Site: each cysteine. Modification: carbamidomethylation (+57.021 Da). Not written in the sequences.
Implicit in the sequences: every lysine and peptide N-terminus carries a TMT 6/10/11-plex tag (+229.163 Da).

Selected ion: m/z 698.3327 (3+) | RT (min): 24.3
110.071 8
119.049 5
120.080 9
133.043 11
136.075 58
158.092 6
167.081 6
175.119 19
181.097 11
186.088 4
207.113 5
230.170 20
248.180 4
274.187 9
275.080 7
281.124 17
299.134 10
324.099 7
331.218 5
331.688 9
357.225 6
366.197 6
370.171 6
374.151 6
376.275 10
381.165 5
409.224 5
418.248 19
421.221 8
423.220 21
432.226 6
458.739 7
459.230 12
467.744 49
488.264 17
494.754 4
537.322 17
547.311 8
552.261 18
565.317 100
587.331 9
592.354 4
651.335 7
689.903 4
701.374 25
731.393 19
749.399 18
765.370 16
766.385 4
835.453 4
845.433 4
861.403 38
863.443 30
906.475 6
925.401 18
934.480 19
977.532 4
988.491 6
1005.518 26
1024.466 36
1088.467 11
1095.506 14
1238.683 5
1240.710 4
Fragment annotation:
y1 +R 175.119
y2 +V 274.187
y3 +M[Oxidation] 421.221
y4 +M 552.261
y5 +V 651.335
y6 +N 765.370
y7 +C 925.401
y8 +Y 1088.467
b1 +T 331.218
b2 +S 418.248
b3 +F 565.317
b5 +PS 749.399
b6 +N 863.443
b7 +A 934.480
b8 +A 1005.518
y1-NH3 158.092
y3-CH4SO 357.225
y4-CH4SO 488.264
y5-CH4SO 587.331
y6-CH4SO 701.374
y7-CH4SO 861.403
y8-CH4SO 1024.466
y9-CH4SO 1095.506
b3-H2O 547.311
b5-H2O 731.393
b6-H2O 845.433
b8-NH3 988.491
a3 537.322
a6 835.453
internal NA 186.088
internal CN 275.080
internal PSN-H2O 281.124
internal PSN 299.134
internal YC 324.099
internal PSNA 370.171
internal CNV 374.151
F immonium 120.080
C(cam) immonium 133.043
Y immonium 136.075
tag ion 230.170
Proposed peptide: TSFPSNAAYCNVMM[Oxidation]VR (prob. 0.90); or TSFPSNAAYCNVM[Oxidation]MVR (prob. 0.05)
Too few site-determining ions to place the modification firmly.
Formula: C86[13C]4H142N23[15N]O27S3; Precursor error: +0.9 ppm; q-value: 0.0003; Taxon: Gallus gallus; Neutral mass: 2091.976 Da; Residues whose order the peaks leave open: P4-S5

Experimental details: The sample comes from Gallus gallus. Enzymatic digestion was performed using trypsin. Spectra were acquired by HCD fragmentation; the instrument was Q Exactive Plus.